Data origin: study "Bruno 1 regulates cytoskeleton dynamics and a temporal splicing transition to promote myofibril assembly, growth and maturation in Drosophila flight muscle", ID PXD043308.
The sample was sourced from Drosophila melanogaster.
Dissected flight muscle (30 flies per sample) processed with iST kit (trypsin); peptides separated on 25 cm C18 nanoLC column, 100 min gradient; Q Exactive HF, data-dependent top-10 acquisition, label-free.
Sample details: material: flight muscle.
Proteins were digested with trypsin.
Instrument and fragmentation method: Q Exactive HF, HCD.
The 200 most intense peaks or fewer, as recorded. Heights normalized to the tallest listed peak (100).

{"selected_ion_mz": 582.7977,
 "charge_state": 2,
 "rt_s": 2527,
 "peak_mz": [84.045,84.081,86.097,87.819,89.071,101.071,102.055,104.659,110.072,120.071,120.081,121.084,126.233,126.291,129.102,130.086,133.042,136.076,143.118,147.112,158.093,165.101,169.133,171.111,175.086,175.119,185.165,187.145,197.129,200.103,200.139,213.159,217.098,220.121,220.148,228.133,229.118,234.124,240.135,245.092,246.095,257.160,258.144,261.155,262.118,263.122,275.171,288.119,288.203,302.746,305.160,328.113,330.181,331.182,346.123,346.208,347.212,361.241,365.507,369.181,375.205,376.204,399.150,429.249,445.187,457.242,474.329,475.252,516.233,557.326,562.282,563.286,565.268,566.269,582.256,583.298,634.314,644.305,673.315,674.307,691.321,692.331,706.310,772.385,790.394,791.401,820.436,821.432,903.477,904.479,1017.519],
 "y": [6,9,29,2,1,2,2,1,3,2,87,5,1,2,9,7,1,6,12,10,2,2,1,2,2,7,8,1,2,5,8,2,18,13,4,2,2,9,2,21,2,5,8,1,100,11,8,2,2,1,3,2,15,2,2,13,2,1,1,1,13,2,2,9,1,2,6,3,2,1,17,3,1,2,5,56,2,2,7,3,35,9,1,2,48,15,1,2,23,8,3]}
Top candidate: FNIVESEAQK
Conf.: confident, 99%
PTMs: none | Elemental formula: C51H81N13O18 | Calculated mass: 1163.5823 Da | Mass error: -1.2 ppm | Explained intensity: 71% | Bonds covered: 9 of 9 | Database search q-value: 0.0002
Marked peaks: 84.045 [imm E-H2O] | 84.081 [imm K-NH3] | 86.097 [imm L/I] | 101.071 [imm Q] | 102.055 [imm E] | 120.081 [imm F] | 121.084 [imm F 13C] | 129.102 [y_1-H2O] | 130.086 [y_1-NH3] | 147.112 [y_1] | 185.165 [internal IV-CO] | 200.103 [internal AQ] | 200.139 [internal NI-CO] | 213.159 [internal IV] | 228.133 [internal NI] | 229.118 [internal VE] | 234.124 [a_2] | 245.092 [b_2-NH3] | 246.095 [b_2-NH3 13C] | 257.160 [y_2-H2O] | 258.144 [y_2-NH3] | 262.118 [b_2] | 263.122 [b_2 13C] | 275.171 [y_2] | 288.119 [internal SEA] | 328.113 [internal ESE-H2O] | 346.123 [internal ESE] | 346.208 [y_3] | 347.212 [y_3 13C] | 375.205 [b_3] | 457.242 [b_4-NH3] | 475.252 [y_4] | 562.282 [y_5] | 563.286 [y_5 13C] | 673.315 [b_6-NH3] | 691.321 [y_6] | 772.385 [y_7-H2O] | 790.394 [y_7] | 791.401 [y_7 13C] | 903.477 [y_8] | 904.479 [y_8 13C] | 1017.519 [y_9]